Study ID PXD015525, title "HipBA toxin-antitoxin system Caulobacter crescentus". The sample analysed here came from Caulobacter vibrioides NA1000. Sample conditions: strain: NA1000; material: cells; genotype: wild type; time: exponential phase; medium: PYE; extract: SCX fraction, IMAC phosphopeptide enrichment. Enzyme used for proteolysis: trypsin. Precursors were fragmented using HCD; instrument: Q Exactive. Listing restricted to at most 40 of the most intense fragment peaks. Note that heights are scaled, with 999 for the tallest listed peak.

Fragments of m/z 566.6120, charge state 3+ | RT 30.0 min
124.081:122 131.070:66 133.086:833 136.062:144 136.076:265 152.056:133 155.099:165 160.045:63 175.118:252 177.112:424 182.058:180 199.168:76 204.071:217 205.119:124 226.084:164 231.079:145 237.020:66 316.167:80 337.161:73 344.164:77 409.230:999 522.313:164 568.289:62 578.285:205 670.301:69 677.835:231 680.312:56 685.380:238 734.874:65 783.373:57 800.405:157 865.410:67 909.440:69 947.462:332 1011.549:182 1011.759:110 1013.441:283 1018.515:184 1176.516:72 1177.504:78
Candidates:
  (+27.99)-MALAQHAFDYLPHR [0.85]
PTMs: formylation on the N-terminus | Monoisotopic mass: 1696.8144 Da | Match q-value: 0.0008 | Species: Caulobacter vibrioides | Measured neutral mass: 1696.814 Da | Order taken from the database: A4-Q5, P12-H13
Fragment annotation:
  175.12 y1
  409.23 y3
  205.12 y3^2
  522.31 y4
  685.38 y5
  800.41 y6
  947.46 y7
  1018.52 y8
  578.29 y9^2
  677.84 y11^2
  160.05 b1
  231.08 b2
  344.16 b3
  680.31 b6
  1013.44 b9
  1176.52 b10
  783.37 y6-NH3
  316.17 a3
  337.16 int AQH
  136.08 imm. Y